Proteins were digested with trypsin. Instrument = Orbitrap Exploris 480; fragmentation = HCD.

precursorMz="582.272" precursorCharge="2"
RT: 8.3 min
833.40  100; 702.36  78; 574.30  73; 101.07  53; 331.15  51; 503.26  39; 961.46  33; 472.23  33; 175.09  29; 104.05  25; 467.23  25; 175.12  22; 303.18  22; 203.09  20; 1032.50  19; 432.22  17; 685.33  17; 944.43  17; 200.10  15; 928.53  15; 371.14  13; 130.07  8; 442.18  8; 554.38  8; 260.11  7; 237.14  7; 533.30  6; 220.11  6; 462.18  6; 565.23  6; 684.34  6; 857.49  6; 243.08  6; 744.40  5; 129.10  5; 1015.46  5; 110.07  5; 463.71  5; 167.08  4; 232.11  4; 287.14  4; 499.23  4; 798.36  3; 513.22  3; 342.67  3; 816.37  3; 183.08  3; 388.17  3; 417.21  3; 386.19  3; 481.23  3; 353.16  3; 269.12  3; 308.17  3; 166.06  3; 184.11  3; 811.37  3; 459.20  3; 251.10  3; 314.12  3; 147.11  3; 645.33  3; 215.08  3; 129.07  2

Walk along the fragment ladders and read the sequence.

With m/z 582.272 and charge 2+, the precursor has a neutral mass of 1162.529 Da.

For the y series, read from the C-terminus and start from water plus a proton (19.018):
y1 175.12: +156.10 = R
y2 303.18: +128.06 = Q
y3 432.22: +129.04 = E
y4 503.26: +71.04 = A
y5 574.30: +71.04 = A
y6 702.36: +128.06 = Q
y7 833.40: +131.04 = M
y8 961.46: +128.06 = Q
y9 1032.50: +71.04 = A
End of the y ladder to MH+: 131.04 = M

The b series goes from the N-terminus, and its starting value is a proton (1.007):
b2 203.09: +202.08 = possibly A + M, or C + V, or T + T
b3 331.15: +128.06 = Q
b4 462.18: +131.03 = M

The matching sequence is MAQMQAAEQR, which has a calculated mass of 1162.522 Da.

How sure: very high, 99%
Fragment annotation: 101.07 immonium Q, 104.05 immonium M, 175.09 a2, 175.12 y1, 200.10 internal AQ, 203.09 b2, 232.11 internal QM-CO, 260.11 internal QM, 303.18 y2, 314.12 b3-NH3, 331.15 b3, 342.67 y6-H2O 2+, 388.17 internal QMQ, 417.21 y7 2+, 432.22 y3, 459.20 internal AQMQ, 462.18 b4, 472.23 y8-H2O 2+, 481.23 y8 2+, 503.26 y4, 574.30 y5, 684.34 y6-H2O, 685.33 y6-NH3, 702.36 y6, 816.37 y7-NH3, 833.40 y7, 944.43 y8-NH3, 961.46 y8, 1015.46 y9-NH3, 1032.50 y9
Probably mixed in: VHALVNGTPTR/2 at m/z 582.83, with 237.14 b2, 308.17 b3, 645.33 y6, 744.40 y7, 857.49 y8, 928.53 y9